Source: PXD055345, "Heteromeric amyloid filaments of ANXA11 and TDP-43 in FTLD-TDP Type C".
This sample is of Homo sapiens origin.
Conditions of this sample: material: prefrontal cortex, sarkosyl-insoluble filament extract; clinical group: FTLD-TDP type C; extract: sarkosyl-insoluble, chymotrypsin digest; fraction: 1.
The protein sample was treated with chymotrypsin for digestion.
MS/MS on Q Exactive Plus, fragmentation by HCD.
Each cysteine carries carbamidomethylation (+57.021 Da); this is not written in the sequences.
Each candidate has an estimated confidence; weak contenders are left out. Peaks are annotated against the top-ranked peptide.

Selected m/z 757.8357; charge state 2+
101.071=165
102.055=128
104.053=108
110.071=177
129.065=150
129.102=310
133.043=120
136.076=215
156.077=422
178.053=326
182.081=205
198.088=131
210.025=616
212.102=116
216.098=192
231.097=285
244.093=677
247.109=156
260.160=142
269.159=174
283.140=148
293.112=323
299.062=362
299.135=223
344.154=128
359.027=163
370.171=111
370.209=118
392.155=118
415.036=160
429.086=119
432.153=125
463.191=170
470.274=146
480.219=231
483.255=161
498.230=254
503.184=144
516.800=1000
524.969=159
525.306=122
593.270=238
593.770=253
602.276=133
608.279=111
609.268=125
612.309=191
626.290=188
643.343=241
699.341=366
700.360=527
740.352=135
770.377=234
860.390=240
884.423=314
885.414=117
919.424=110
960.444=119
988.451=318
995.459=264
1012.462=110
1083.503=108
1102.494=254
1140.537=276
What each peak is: 156.077 = y1 +H, 269.159 = y2 +L, 612.309 = y6, 699.341 = y7 +S, 770.377 = y8 +A, 884.423 = y9 +N, 1083.503 = y11 +AQ, 1140.537 = y12 +G, 129.065 = b2 +GA, 244.093 = b3 +D, 432.153 = b5 +MG, 503.184 = b6 +A, 995.459 = y10-NH3, 498.230 = y10-NH3^2, 101.071 = a2, 216.098 = a3, 344.154 = int GNTA, 104.053 = immonium M, 110.071 = immonium H
Hits:
#1 GADMGAQNASGNTALH (confidence 99%)
PTMs: none
Calculated monoisotopic mass: 1513.6580 Da
Matched intensity: 31%
Cleavages seen: 11 of 15
Protein match: SH3 and multiple ankyrin repeat domains protein 3 (SHANK3, Q9BYB0)
Protein's organism: Homo sapiens
Measured neutral mass: 1513.657 Da
Order taken from the database: G1-A2, G11-A14